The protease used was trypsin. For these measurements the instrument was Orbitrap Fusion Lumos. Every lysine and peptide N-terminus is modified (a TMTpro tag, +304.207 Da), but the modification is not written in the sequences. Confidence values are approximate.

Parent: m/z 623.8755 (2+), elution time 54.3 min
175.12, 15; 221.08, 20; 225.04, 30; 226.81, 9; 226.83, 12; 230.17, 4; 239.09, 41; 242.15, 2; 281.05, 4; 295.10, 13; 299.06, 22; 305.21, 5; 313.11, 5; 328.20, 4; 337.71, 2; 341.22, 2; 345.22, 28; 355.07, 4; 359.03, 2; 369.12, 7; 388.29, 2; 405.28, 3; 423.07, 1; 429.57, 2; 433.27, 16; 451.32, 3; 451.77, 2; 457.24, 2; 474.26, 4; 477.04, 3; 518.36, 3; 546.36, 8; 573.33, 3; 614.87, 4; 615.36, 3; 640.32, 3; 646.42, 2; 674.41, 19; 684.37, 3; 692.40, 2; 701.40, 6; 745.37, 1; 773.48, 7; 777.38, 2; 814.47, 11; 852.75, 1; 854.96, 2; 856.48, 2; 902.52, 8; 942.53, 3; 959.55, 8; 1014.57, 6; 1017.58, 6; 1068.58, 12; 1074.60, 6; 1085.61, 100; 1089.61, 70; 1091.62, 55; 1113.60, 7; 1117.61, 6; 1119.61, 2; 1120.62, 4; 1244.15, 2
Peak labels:
| m/z | ion |
|---|---|
| 175.12 | y1 |
| 345.22 | y3 |
| 474.26 | y4 |
| 573.33 | y5 |
| 701.40 | y6 |
| 814.47 | y7 |
| 433.27 | b1 |
| 546.36 | b2 |
| 674.41 | b3 |
| 773.48 | b4 |
| 902.52 | b5 |
| 959.55 | b6 |
| 328.20 | y3-NH3 |
| 457.24 | y4-NH3 |
| 684.37 | y6-NH3 |
| 942.53 | b6-NH3 |
| 405.28 | a1 |
| 518.36 | a2 |
| 646.42 | a3 |
| 614.87 | precursor-H2O++ |
| 615.36 | precursor-NH3++ |
| 341.22 | IQV internal |
| 305.21 | whole tag |
Likeliest peptide: QIQVEGLR
How sure: 99%
Modified residues: only the fixed ones | Elemental formula: C48[13C]7H96N14[15N]2O16 | Calculated mass: 1245.7366 Da | Bond coverage: 7 of 7 | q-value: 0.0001 | Observed mass: 1245.736 Da